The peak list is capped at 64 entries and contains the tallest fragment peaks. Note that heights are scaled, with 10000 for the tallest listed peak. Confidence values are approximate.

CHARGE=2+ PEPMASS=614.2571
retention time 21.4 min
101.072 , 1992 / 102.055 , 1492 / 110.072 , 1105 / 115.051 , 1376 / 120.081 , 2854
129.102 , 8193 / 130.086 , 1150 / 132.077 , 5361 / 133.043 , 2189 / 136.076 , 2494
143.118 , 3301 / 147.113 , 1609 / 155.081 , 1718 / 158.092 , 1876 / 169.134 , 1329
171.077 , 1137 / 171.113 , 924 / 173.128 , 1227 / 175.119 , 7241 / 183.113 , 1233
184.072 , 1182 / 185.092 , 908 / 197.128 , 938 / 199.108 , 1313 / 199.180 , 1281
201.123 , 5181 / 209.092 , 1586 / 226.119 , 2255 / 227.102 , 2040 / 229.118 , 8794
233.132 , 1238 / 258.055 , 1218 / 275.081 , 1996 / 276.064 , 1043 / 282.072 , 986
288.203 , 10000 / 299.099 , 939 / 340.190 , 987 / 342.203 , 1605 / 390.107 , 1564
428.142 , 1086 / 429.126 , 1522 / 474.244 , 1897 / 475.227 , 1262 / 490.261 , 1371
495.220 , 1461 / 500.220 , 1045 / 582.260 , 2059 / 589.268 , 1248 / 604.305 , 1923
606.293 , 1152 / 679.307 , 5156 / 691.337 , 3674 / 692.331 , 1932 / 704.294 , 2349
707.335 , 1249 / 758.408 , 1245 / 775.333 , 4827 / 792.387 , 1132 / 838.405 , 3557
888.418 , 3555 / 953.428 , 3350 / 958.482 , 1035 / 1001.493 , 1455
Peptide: NC(+57.02)DFSNSDLR
ID confidence: 99%
Modified residues: carbamidomethylation on C2; Formula: C48H74N16O20S; Monoisotopic mass: 1226.4986 Da; Intensity explained: 29%; Bonds covered: 7 of 9; Observed mass: 1226.500 Da; Order taken from the database: N1-C2, S7-D8
Matched peaks: imm F (120.081), imm C(cam) (133.043), y1-NH3 (158.092), y1 (175.119), b2-NH3 (258.055), b2 (275.081), y2 (288.203), b3 (390.107), y4 (490.261), y5 (604.305), y6 (691.337), y7 (838.405), y8 (953.428)

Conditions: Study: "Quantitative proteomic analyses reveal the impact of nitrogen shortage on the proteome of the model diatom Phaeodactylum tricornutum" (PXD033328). Derived from Phaeodactylum tricornutum. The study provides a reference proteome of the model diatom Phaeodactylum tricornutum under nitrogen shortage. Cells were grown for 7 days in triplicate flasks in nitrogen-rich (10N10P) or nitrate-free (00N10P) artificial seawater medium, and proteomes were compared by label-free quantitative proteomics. Protease: trypsin. Fragment spectra were generated by HCD and measured on Q Exactive HF.